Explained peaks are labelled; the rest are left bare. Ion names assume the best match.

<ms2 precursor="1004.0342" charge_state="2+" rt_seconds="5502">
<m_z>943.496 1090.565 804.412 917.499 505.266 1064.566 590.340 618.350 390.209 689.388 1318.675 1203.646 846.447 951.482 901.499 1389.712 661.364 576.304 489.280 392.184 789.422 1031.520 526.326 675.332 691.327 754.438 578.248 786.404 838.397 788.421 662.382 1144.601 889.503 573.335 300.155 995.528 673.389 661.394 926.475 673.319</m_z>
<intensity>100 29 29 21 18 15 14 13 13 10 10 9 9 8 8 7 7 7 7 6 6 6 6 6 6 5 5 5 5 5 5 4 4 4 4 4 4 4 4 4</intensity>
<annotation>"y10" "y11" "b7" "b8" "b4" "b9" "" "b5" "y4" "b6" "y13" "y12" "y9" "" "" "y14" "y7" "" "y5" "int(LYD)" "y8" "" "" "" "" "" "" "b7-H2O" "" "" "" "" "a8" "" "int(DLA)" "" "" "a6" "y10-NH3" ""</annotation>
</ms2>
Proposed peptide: LLYDLADLFPGQATVGASR (prob. 99%)
Error: +3.3 ppm
Matched intensity: 76%
Bonds covered: 11 of 18
Precursor neutral mass: 2006.054 Da
Order not shown by the fragments: L1-D4, A13-T14, G16-R19

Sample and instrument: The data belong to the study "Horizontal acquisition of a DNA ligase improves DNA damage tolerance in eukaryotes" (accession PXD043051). The sample was prepared from Adineta vaga. Recorded for this sample: material: whole animal soluble protein extract. The proteins underwent trypsin digestion. Data acquired on timsTOF Pro.